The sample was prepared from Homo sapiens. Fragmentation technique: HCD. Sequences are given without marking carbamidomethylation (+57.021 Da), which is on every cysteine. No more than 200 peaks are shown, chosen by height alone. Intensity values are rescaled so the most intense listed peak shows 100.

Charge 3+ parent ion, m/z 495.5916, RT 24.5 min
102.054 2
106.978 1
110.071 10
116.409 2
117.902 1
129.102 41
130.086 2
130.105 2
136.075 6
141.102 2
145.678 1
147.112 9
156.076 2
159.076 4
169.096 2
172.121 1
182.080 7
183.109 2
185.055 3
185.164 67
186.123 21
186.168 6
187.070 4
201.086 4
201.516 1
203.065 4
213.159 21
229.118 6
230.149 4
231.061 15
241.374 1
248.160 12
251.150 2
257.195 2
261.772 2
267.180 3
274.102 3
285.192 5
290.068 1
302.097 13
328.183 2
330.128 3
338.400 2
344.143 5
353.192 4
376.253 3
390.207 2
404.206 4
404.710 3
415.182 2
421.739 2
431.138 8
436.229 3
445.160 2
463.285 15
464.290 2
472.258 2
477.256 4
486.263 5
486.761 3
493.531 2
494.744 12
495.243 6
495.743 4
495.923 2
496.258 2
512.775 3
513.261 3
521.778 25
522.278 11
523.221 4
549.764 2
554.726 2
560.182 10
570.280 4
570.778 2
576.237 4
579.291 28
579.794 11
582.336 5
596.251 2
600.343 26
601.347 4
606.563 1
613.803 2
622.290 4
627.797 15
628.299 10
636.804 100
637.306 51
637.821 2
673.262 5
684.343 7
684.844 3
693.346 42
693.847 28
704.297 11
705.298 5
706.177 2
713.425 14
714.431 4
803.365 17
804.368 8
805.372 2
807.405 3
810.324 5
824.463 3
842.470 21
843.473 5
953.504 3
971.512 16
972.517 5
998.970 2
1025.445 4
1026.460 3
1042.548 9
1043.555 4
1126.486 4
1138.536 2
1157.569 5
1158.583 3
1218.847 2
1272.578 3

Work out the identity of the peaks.
immonium E at 102.05, immonium H at 110.07, y1-H2O+ at 129.10, y1-NH3+ at 130.09, y1-H2O+ M+1 at 130.11, y1+ at 147.11, internal-DA-CO at 159.08, a2+ at 185.16, a2+ M+1 at 186.17, internal-DA at 187.07, internal-AE at 201.09, internal-DD-CO at 203.07, b2+ at 213.16, internal-LD at 229.12, y2-H2O+ at 230.15, internal-DD at 231.06, y2+ at 248.16, internal-IH at 251.15, internal-DDA at 302.10, b3+ at 328.18, internal-AEE at 330.13, internal-LDD at 344.14, internal-HSK at 353.19, y3+ at 376.25, internal-LDDA at 415.18, y7++ at 421.74, internal-DDAE at 431.14, y4+ at 463.29, y4+ M+1 at 464.29, y8-H2O++ at 477.26, y8++ at 486.26, y8++ M+1 at 486.76, y9-H2O++ at 512.78, y9-NH3++ at 513.26, y9++ at 521.78, y9++ M+1 at 522.28, y10-H2O++ at 570.28, y10-H2O++ M+1 at 570.78, y10++ at 579.29, y10++ M+1 at 579.79, y5-H2O+ at 582.34, y5+ at 600.34, y5+ M+1 at 601.35, y11-H2O++ at 627.80, y11-H2O++ M+1 at 628.30, y11++ at 636.80, y11++ M+1 at 637.31, y12-H2O++ at 684.34, y12-H2O++ M+1 at 684.84, y12++ at 693.35, y12++ M+1 at 693.85, y6+ at 713.43, y6+ M+1 at 714.43, y7-H2O+ at 824.46, y7+ at 842.47, y7+ M+1 at 843.47, y8-H2O+ at 953.50, y8+ at 971.51, y8+ M+1 at 972.52, y9+ at 1042.55, y9+ M+1 at 1043.56, y10+ at 1157.57

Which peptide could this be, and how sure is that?
VLDDAEEIHSKTK [99%]

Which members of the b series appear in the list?
b2 and b3.

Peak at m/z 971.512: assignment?
m/z 971.512 is labelled y8+, which refers to the last 8 residues (EEIHSKTK), charge 1+.